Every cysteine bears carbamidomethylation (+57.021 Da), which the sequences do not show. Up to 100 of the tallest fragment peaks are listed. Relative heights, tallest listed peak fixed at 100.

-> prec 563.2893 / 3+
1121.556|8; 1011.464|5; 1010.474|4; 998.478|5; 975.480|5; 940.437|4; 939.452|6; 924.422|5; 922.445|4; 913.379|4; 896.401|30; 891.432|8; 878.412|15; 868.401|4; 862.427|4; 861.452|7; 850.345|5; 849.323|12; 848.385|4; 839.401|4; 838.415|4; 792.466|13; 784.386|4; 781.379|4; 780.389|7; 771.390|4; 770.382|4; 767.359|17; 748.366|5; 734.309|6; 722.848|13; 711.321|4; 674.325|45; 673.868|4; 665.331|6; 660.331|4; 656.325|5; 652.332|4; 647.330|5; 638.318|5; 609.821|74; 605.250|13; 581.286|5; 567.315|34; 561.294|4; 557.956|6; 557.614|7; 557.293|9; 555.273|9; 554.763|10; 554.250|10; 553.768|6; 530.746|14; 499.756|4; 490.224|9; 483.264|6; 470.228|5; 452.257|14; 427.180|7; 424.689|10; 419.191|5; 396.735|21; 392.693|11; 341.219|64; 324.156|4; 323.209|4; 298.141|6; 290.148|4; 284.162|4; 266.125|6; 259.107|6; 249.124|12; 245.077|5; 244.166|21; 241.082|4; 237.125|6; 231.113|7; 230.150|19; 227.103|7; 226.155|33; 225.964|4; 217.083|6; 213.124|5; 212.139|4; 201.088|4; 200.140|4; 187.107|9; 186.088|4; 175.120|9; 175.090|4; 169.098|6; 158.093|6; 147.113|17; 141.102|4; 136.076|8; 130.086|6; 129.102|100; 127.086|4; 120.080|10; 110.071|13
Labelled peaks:
147.113  y1
244.166  y2
341.219  y3
567.315  y5
284.162  y5(2+)
792.466  y7
396.735  y7(2+)
561.294  y10(2+)
609.821  y11(2+)
673.868  y12(2+)
483.264  y13(3+)
241.082  b2
470.228  b4
638.318  b6
767.359  b7
896.401  b8
1121.556  b10
674.325  b12(2+)
722.848  b13(2+)
771.390  b14(2+)
129.102  y1-18
130.086  y1-17
226.155  y2-18
323.209  y3-18
452.257  y4-18
227.103  b4-17(2+)
665.331  b12-18(2+)
868.401  a8
557.293  p-18(3+)
557.614  p-17(3+)
141.102  internal PA-28
169.098  internal PA
201.088  internal AE
212.139  internal TK-18
230.150  internal TK
298.141  internal PAE
324.156  internal PEP
427.180  internal PAEE
652.332  internal PAEEPK
Plausible peptides:
1. (pyro)-QETKPAEEPKPEPPK - 0.99
Modified residues: cyclisation to pyroglutamate on the N-terminus; Error: -0.2 ppm; Explained intensity: 62%; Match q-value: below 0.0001; Observed mass: 1686.846 Da; Order taken from the database: Q1-E2, P9-K10, P11-E12

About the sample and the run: Sample from Scophthalmus maximus. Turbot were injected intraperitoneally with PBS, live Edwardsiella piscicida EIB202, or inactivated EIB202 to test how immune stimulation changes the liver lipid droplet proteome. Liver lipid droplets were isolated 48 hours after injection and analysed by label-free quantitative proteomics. The sample: material: liver lipid droplets; time: 48 hours post-injection; treatment: PBS injection (control). Protease for the digest: trypsin. Instrument: Q Exactive HF, HCD.